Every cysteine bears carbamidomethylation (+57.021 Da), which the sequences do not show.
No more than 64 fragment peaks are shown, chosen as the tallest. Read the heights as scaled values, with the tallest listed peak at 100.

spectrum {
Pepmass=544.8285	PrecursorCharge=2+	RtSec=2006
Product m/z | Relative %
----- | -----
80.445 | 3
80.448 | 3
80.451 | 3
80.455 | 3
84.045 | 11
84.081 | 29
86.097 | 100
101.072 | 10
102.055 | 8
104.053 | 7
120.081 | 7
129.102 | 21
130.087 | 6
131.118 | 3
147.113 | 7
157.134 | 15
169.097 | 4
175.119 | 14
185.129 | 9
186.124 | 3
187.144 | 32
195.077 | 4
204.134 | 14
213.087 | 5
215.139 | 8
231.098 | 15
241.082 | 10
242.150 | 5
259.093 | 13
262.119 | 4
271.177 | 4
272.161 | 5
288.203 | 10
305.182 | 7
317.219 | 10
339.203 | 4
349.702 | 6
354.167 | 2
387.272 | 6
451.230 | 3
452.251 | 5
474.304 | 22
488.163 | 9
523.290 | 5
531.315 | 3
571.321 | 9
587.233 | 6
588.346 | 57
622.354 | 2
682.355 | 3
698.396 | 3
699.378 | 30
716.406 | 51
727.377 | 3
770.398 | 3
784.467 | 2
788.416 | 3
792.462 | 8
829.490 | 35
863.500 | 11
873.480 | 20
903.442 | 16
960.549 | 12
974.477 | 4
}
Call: KPAGLVAFTGK, 99%
Modifications: none
Chemical formula: C51H85N13O13
Bonds covered: 9 of 10
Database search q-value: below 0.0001
Precursor neutral mass: 1087.642 Da
Assignments: 147.113 -> y1, 204.134 -> y2, 305.182 -> y3, 452.251 -> y4, 523.290 -> y5, 622.354 -> y6, 792.462 -> y8, 863.500 -> y9, 960.549 -> y10, 784.467 -> b8, 129.102 -> y1-H2O, 130.087 -> y1-NH3, 186.124 -> y2-H2O, 242.150 -> int. AGL, 339.203 -> int. PAGL, 84.081 -> imm K-NH3, 86.097 -> imm L/I, 120.081 -> imm F
Further peaks fit a co-eluting peptide: LADEQDVIGK/2 at m/z 544.29, with 185.129 -> b2, 317.219 -> y3, 531.315 -> y5, 788.416 -> y7, 903.442 -> y8, 974.477 -> y9

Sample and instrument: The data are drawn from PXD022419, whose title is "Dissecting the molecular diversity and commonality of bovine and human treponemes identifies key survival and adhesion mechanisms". Sample conditions: organism: Treponema phagedenis; material: cell pellet. Digestion of the proteins employed trypsin. Which instrument? Q Exactive.